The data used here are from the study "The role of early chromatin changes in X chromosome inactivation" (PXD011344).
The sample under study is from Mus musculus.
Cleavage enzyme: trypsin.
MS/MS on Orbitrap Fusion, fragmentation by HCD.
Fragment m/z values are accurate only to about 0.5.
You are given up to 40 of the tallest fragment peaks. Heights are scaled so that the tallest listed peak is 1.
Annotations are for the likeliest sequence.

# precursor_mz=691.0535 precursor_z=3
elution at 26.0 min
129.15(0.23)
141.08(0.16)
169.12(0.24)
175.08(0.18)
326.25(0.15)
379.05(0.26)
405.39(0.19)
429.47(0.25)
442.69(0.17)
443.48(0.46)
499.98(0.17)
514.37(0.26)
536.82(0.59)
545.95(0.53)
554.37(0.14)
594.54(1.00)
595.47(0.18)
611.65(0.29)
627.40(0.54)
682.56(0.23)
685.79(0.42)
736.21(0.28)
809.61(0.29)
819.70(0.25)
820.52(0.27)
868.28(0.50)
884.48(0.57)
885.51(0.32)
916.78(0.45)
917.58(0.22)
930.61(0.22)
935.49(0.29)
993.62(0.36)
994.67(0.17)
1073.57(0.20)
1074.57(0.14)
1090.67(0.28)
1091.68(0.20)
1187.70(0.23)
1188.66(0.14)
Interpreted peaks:
y4 514.37
y7 +PVV 809.61
y7 2+ 405.39
y9 +PS 993.62
y10 +P 1090.67
y10 2+ 545.95
y11 +P 1187.70
y11 2+ 594.54
y15 2+ 819.70
y16 2+ +P 868.28
y17 2+ +P 916.78
y17 3+ 611.65
b2 +AP 169.12
b9 884.48
y1-H2O 129.15
y10-H2O 2+ 536.82
a2 141.08
b9 iso1 885.51
y9 iso1 994.67
y10 iso1 1091.68
y11 iso1 1188.66
Candidate sequences:
* APAPPPPQQPPPSPVVPNRK (90%)
Mods: none; Formula: C95H151N27O25; Theoretical neutral mass: 2070.1374 Da; Matched intensity: 60%; Backbone bonds with an ion: 9 of 19; Source protein: Protein cordon-bleu (Cobl, Q5NBX1); Position in protein: 360-379; Precursor neutral mass: 2070.139 Da